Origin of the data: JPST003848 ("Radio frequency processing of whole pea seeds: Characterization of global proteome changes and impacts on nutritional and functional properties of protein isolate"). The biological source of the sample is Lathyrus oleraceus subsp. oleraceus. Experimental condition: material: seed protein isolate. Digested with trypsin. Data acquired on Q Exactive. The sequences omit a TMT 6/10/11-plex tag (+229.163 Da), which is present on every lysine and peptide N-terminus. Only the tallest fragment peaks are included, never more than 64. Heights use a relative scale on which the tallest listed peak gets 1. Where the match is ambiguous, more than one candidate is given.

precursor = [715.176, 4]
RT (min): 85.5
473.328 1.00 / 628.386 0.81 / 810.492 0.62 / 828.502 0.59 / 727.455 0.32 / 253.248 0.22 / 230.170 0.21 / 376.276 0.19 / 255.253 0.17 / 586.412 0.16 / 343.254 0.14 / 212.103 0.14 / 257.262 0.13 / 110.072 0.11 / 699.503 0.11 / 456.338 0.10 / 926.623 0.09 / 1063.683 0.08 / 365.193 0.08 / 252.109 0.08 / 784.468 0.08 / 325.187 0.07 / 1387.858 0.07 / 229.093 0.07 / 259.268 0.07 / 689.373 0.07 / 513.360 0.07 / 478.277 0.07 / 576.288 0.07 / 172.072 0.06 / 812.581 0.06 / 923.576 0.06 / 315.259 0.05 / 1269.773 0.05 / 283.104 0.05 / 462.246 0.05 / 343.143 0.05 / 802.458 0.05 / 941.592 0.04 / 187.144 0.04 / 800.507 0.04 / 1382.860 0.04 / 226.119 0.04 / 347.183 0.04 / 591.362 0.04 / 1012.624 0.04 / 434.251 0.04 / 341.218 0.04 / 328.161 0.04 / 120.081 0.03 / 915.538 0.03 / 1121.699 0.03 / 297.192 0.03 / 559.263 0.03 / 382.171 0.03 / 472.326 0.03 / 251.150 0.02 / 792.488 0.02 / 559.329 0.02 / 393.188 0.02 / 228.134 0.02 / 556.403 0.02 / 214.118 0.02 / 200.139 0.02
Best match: LLGDVTIANGGVMPNIHNLLLPK
How sure: confident, 99%
Modifications: only the fixed ones
Calculated monoisotopic mass: 2856.6665 Da
Cleavages seen: 16 of 22
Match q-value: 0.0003
Stretches of unproven order: N9-M13, P14-I16
Labelled peaks: 110.072: Imm-H | 172.072: int(NG) | 200.139: int(NI-CO) | 212.103: int(PN) | 214.118: int(GGV) | 228.134: int(NI) | 229.093: int(NGG) | 230.170: intact tag | 251.150: int(IH) | 252.109: int(HN) | 315.259: a1 | 325.187: int(PNI) | 328.161: int(NGGV) | 341.218: int(NLL) | 343.143: int(MPN) | 343.254: b1 | 365.193: int(NIH) | 376.276: y1 | 456.338: b2 | 462.246: int(PNIH) | 473.328: y2 | 478.277: int(IHNL) | 513.360: b3 | 576.288: int(PNIHN) | 586.412: y3 | 628.386: b4 | 689.373: int(PNIHNL) | 699.503: y4 | 727.455: b5 | 800.507: a6 | 810.492: b6-H2O | 812.581: y5 | 828.502: b6 | 923.576: b7-H2O | 926.623: y6 | 941.592: b7 | 1012.624: b8 | 1063.683: y7 | 1387.858: y10